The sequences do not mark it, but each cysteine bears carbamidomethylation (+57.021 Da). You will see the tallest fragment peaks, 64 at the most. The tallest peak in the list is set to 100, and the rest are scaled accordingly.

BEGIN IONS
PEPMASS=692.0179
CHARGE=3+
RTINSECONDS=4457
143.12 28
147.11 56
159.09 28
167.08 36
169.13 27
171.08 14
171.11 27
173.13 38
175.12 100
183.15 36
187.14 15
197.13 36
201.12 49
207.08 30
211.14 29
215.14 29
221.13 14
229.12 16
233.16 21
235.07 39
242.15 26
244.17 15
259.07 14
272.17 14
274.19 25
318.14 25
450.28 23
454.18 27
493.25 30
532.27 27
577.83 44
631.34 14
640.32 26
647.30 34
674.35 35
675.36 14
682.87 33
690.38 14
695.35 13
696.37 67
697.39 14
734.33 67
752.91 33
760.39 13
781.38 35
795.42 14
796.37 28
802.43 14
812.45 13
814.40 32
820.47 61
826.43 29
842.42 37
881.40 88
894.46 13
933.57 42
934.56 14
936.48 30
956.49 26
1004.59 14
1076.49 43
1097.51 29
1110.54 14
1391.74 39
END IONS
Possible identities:
1. M(ox)SSTFIGNS(fo)TAIQELFKR [70%]
2. M(ox)SSTFIGNST(fo)AIQELFKR [15%]
3. something else [15%]
The peaks do not settle the modification site.
Ions assigned (best match): b2-64 at 171.08, y1 at 175.12, a2 at 207.08, b2 at 235.07, y3 at 450.28, y12^2+ at 696.37, y13^2+ at 752.91, y6 at 820.47, y7 at 933.57, y8 at 1004.59, y12 at 1391.74

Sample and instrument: The study covers Homo sapiens and Mus musculus. Recorded for this sample: strain: hiPSC-derived induced neurons; material: induced neurons; time: 3 weeks; extract: postsynaptic density fraction. Proteins were cut into peptides with trypsin. MS2 spectra: HCD, acquired on Q Exactive.